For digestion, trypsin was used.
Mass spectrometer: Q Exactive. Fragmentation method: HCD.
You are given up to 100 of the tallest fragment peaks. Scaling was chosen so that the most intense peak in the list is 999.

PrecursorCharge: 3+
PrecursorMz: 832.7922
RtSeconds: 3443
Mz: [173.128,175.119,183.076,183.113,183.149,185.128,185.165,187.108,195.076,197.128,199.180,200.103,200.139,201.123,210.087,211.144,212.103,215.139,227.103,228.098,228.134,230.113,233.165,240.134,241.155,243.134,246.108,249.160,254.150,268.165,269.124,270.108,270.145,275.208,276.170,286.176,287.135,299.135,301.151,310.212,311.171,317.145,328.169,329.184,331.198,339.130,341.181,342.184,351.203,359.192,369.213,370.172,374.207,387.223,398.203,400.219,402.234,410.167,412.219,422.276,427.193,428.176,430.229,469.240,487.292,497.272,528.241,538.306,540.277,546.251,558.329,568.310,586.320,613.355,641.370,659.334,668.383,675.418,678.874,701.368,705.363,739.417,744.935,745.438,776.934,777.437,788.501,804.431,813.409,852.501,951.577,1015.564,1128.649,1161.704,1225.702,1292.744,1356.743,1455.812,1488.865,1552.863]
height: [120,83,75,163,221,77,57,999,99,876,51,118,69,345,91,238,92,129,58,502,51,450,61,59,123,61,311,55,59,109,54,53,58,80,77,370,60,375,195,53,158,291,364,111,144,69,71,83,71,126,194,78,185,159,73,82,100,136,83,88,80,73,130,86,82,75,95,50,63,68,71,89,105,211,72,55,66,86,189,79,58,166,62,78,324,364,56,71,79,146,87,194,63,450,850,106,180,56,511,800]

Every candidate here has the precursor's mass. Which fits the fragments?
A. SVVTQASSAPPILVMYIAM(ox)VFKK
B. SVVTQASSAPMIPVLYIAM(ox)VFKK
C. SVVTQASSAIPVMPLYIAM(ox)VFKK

Answer: C, SVVTQASSAIPVMPLYIAM(ox)VFKK. b and y ion matches: 10 for A, 11 for B and 18 for C.

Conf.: 99%
Fragment annotation: b2 187.108, y10 1225.702, y13 1552.863, y13-CH4SO 1488.865, internal ASS-H2O 228.098, y10-CH4SO 1161.704, b3 286.176, y13²⁺ M+1 777.437, internal PVM 328.169, y13²⁺ 776.934, internal ASS 246.108, internal ASSA 317.145, y10²⁺ 613.355, internal TQA 301.151, b4-H2O 369.213, y8 1015.564, y11²⁺ 678.874, internal PLY 374.207, y11 1356.743, y6 739.417, b4 387.223, internal VTQ-H2O 311.171, y7 852.501, internal SSAI 359.192, internal VTQ 329.184, b3-H2O 268.165, y11-CH4SO 1292.744, b6 586.320, b6-H2O 568.310, y3 422.276, y6-CH4SO 675.418, internal MPL 342.184, internal PLYI 487.292, internal VTQA 400.219, y2 275.208, internal PVMPLY 701.368, b9-H2O 813.409, y13-CH4SO²⁺ M+1 745.438, b5-H2O 497.272, a6 558.329, y5 668.383, y9 1128.649, y13-CH4SO²⁺ 744.935, internal QAS 287.135, internal PLYIAM(ox) 705.363, y12 1455.812, y7-CH4SO 788.501, internal QAS-H2O 269.124, internal IPV 310.212, internal PVMPL 538.306